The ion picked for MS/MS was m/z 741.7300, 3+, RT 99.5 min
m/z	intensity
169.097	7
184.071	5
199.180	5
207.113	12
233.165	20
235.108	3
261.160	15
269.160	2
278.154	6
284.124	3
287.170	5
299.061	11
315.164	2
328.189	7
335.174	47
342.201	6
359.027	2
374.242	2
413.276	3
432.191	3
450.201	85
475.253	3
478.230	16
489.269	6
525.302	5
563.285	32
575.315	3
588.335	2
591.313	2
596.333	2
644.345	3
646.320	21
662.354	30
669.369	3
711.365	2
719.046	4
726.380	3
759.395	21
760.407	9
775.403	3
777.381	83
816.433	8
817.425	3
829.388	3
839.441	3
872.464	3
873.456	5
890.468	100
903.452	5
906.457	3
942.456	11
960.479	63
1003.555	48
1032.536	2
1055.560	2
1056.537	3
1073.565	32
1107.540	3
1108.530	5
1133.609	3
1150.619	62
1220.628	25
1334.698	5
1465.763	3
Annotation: 278.154: y2 +MK | 335.174: y3 +G | 450.201: y4 +N(+0.98) | 563.285: y5 +L | 662.354: y6 +V | 777.381: y7 +D | 890.468: y8 +L | 1003.555: y9 +L | 1150.619: y10 +F | 235.108: b2 +SF | 478.230: b4 +KD | 646.320: b6 +PA | 759.395: b7 +I | 816.433: b8 +G | 903.452: b9 +S | 960.479: b10 +G | 1073.565: b11 +I | 1220.628: b12 +F | 432.191: y4-H2O | 872.464: y8-H2O | 1055.560: b11-H2O | 1056.537: b11-NH3 | 207.113: a2 | 169.097: internal-PA | 233.165: internal-IF-CO | 261.160: internal-IF | 284.124: internal-DPA | 315.164: internal-IGSG | 328.189: internal-LDV | 342.201: internal-LLD | 374.242: internal-IFL | 489.269: internal-FLLD
Peptide: SFKDPAIGSGIFLLDVLN(+0.98)GMK, confident
Mass error: +1.1 ppm; Share of listed intensity explained: 86%; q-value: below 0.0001; Protein's organism: Sordaria macrospora; Neutral mass: 2222.168 Da

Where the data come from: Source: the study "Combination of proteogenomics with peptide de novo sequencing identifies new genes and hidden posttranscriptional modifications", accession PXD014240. In terms of species, the sample is from Sordaria macrospora. The sample: strain: R19027 (wild type); genotype: wild type; genome: PRJNA391581; material: mycelium; time: 7 days; medium: BMM liquid medium; method: trypsin digestion, pH 8. Digest: trypsin.